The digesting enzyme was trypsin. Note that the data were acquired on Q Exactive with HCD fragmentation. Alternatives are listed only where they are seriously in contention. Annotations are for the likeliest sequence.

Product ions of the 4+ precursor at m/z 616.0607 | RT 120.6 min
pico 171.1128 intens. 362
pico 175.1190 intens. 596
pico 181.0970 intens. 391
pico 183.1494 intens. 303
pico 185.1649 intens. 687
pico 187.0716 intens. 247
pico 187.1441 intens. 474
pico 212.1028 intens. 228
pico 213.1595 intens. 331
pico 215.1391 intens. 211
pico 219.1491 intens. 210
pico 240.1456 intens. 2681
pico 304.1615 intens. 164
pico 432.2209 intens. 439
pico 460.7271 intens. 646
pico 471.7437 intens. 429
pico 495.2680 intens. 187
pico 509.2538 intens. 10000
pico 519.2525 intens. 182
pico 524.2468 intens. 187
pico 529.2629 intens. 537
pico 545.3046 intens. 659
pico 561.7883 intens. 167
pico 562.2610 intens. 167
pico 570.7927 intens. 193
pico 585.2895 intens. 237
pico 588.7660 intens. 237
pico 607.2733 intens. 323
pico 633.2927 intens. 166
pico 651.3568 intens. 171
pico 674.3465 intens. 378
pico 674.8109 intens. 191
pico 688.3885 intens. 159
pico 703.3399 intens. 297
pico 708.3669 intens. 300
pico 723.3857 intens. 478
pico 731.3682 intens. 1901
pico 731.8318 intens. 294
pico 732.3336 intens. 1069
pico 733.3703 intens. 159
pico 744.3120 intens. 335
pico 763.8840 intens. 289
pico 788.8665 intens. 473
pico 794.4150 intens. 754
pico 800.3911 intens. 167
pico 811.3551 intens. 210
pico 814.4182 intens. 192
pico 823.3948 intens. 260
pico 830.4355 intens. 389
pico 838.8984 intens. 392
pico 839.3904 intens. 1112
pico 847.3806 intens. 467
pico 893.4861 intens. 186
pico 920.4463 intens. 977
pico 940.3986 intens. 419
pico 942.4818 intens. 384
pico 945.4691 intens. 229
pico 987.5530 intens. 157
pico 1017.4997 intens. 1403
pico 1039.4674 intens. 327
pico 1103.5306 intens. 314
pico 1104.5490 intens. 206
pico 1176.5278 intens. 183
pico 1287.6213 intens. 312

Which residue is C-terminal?
Arginine (R)

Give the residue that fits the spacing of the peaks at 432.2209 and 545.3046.
Observed difference: 113.0837. Matching residue: leucine or isoleucine (L/I). Residue mass: 113.0841.

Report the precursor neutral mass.
In daltons, 2460.214, from (m/z − 1.00728) × 4.

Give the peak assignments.
175.1190 = y1+ | 304.1615 = y2+ | 432.2209 = y3+ | 545.3046 = y4+ | 674.3465 = y5+ | 731.3682 = y6+ | 830.4355 = y7+ | 945.4691 = y8+ | 1103.5306 = y10+ | 708.3669 = b14++

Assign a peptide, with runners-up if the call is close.
GRMPSAVGYQPTLGTDVGELQER
Conf.: 99%

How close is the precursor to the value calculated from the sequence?
Theoretical m/z = 616.0590, thus error = +2.8 ppm.

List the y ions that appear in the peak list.
y1, y2, y3, y4, y5, y6, y7, y8 and y10.

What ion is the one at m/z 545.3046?
The signal at m/z 545.3046 corresponds to y4+, namely the last 4 residues (LQER), charge 1+.